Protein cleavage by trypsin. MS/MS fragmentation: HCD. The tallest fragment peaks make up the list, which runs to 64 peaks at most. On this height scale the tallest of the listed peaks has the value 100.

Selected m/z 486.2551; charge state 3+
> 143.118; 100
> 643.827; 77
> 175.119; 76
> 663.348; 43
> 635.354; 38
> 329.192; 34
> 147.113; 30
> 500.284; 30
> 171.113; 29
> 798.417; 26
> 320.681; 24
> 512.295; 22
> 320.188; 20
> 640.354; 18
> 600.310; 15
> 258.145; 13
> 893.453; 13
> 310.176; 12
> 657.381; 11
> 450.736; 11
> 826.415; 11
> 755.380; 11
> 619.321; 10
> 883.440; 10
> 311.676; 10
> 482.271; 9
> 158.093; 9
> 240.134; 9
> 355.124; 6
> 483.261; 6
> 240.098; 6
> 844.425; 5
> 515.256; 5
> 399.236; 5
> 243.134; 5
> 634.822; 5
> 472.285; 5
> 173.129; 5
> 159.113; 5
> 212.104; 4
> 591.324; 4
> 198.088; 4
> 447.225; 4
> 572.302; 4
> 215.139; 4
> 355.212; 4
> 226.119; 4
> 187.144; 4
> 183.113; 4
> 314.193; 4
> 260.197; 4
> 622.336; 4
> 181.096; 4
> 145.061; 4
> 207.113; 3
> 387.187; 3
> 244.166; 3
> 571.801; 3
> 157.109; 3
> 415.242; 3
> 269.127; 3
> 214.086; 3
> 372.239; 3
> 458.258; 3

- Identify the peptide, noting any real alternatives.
  AVSGLEQDQPTRR
Confidence in the match: near certain, 99%

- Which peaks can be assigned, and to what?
  - a2, 143.118
- y11^2, 643.827
- y1, 175.119
- y5^2, 329.192
- b2, 171.113
- y5-NH3^2, 320.681
- y4-NH3, 512.295
- y5-H2O^2, 320.188
- y5-NH3, 640.354
- y10^2, 600.310
- b3, 258.145
- y5, 657.381
- y7^2, 450.736
- y6-NH3, 755.380
- y7-NH3, 883.440
- y1-NH3, 158.093
- b3-H2O, 240.134
- y8^2, 515.256
- LE internal, 243.134
- y11-H2O^2, 634.822
- y9^2 iso1, 572.302
- LE-CO internal, 215.139
- QP internal, 226.119
- y2-NH3, 314.193
- SG internal, 145.061
- SGLE internal, 387.187
- y9^2, 571.801
- y1-H2O, 157.109
- y3-NH3, 415.242

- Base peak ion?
  The peak at m/z 143.118 belongs to a2, i.e. the first 2 residues (AV), charge 1+, minus CO.

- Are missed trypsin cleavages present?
  1 found, after R12.

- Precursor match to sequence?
  m/z (calc) = 486.2549; error = +0.3 ppm.

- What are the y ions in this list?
  y1, y5, y7, y8, y9, y10 and y11.